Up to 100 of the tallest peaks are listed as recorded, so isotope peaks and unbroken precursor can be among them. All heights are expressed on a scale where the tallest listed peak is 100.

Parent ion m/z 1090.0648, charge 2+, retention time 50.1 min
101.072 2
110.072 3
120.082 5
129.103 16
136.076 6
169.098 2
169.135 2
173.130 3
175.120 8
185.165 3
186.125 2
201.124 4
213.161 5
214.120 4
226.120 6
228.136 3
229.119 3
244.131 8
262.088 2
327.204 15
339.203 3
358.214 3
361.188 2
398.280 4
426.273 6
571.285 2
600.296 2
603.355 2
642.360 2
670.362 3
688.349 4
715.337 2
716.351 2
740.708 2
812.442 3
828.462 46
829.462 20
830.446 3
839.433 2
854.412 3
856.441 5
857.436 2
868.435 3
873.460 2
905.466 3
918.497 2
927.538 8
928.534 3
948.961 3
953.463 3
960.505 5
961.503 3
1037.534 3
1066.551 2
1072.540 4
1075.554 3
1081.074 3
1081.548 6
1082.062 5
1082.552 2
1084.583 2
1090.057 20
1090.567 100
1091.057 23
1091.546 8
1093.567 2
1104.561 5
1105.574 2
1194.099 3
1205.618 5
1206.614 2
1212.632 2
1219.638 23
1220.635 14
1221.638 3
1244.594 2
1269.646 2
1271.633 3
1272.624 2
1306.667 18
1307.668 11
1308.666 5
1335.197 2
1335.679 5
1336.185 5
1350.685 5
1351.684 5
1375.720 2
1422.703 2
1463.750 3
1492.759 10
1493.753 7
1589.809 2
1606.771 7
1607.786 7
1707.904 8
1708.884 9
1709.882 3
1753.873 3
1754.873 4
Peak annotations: {"175.120": "y1", "603.355": "y5", "828.462": "y7", "927.538": "y8", "1219.638": "y10", "1306.667": "y11", "1492.759": "y12", "1606.771": "y13", "1753.873": "y14", "213.161": "b2", "327.204": "b3", "426.273": "b4", "873.460": "b7", "960.505": "b8", "868.435": "y14-H2O++", "670.362": "b6-NH3", "856.441": "b7-NH3", "185.165": "a2", "398.280": "a4", "1081.074": "prec-H2O++", "1081.548": "prec-NH3++", "173.130": "internal TV-CO", "186.125": "internal NV-CO", "201.124": "internal TV", "214.120": "internal NV", "226.120": "internal PQ", "228.136": "internal LN", "229.119": "internal LD", "361.188": "internal NVF", "101.072": "Q immonium", "120.082": "F immonium", "136.076": "Y immonium", "829.462": "y7 isotope", "928.534": "y8 isotope", "961.503": "b8 isotope", "1220.635": "y10 isotope", "1221.638": "y10 2nd isotope", "1307.668": "y11 isotope", "1308.666": "y11 2nd isotope", "1493.753": "y12 isotope", "1607.786": "y13 isotope", "1754.873": "y14 isotope"}
Hits:
1. VLNVFNWSEYVPQTVLDR (confidence 0.99)
Formula: C101H151N25O29
Calculated mass: 2178.1110 Da
Precursor error: +1.9 ppm
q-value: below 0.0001
Precursor neutral mass: 2178.115 Da
Order not fixed by the main ion series: V1-L2, E9-Y10, P12-Q13, T14-D17

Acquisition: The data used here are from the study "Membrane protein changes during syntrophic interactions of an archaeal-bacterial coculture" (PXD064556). The study covers Nitratidesulfovibrio vulgaris str. Hildenborough and Methanococcus maripaludis S2. Sample details: material: whole cells; medium: CCMA medium, anaerobic, 37 °C; time: stationary phase. Digestion was done with trypsin. Data were collected with HCD fragmentation on Orbitrap Exploris 480.